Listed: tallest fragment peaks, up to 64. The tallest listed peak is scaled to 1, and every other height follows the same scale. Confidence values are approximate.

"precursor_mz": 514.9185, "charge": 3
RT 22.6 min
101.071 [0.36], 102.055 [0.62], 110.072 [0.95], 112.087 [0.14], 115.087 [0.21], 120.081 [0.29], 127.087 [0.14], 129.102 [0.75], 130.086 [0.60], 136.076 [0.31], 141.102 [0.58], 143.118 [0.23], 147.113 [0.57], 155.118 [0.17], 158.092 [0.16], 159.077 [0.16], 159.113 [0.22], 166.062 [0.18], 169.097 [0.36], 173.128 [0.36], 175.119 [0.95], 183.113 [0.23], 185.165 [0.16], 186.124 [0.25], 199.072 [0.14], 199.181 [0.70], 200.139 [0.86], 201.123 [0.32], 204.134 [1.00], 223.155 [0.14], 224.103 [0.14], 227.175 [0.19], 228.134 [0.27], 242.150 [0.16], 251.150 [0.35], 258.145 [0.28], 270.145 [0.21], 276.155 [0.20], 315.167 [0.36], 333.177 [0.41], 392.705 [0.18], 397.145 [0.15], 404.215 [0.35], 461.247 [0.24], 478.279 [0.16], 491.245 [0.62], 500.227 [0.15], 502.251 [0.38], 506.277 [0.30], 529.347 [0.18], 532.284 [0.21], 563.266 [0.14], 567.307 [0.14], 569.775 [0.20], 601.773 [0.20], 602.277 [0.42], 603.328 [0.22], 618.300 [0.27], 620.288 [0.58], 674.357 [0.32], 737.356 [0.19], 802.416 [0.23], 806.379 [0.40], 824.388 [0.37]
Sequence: NIIHGSDSVESAE(+57.02)K, likely
Matched peaks:
102.055  imm E
110.072  imm H
129.102  y1-H2O
130.086  y1-NH3
147.113  y1
200.139  a2
228.134  b2
315.167  y2-H2O
333.177  y2
397.145  internal-HGSD
404.215  y3
461.247  b4-NH3
478.279  b4
491.245  y4
601.773  y11++
602.277  y5-H2O
620.288  y5
737.356  b7
824.388  b8

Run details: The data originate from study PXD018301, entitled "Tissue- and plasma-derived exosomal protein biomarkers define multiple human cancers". Species listed for the study: Homo sapiens and Mus musculus. Experimental condition: strain: 4T1 (breast cancer cell line); material: exosomes from cell culture supernatant; extract: sequential ultracentrifugation, tryptic digest. Peptides were generated by digestion with trypsin. The spectra were recorded with HCD fragmentation.